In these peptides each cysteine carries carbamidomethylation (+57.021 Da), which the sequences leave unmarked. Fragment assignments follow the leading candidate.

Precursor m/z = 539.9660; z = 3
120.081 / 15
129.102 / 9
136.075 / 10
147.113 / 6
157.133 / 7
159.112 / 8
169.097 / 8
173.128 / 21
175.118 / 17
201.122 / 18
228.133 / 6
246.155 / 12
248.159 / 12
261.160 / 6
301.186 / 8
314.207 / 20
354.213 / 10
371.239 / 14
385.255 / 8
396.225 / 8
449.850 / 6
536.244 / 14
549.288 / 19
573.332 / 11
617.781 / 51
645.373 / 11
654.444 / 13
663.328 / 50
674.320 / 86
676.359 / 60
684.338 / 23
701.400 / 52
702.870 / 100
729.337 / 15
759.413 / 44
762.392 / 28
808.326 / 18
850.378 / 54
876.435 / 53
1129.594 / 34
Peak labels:
120.08,Imm-F
129.10,y1-H2O
147.11,y1
173.13,a2
201.12,b2
248.16,y2
314.21,b3
396.23,int PAIN
549.29,y5
663.33,y6
762.39,y7
876.44,y8
Ranked matches:
- SLLFPAINVNDSVTK [0.99]
Elemental formula: C73H120N18O23
Precursor mass error: -0.7 ppm
Explained intensity: 27%
Bond coverage: 8 of 14
Protein match: Adenosylhomocysteinase (PPAR00522_LOCUS1099, A0A7S0UR49)

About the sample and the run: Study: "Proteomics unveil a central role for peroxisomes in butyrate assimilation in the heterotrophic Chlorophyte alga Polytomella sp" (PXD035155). This one is from Polytomella sp. SAG 198.80. Experimental condition: strain: SAG 198.80; material: cells; medium: HBP medium with butyrate (1 gC/L); time: exponential growth phase. The peptides result from digestion with trypsin. Instrument used: Q Exactive HF.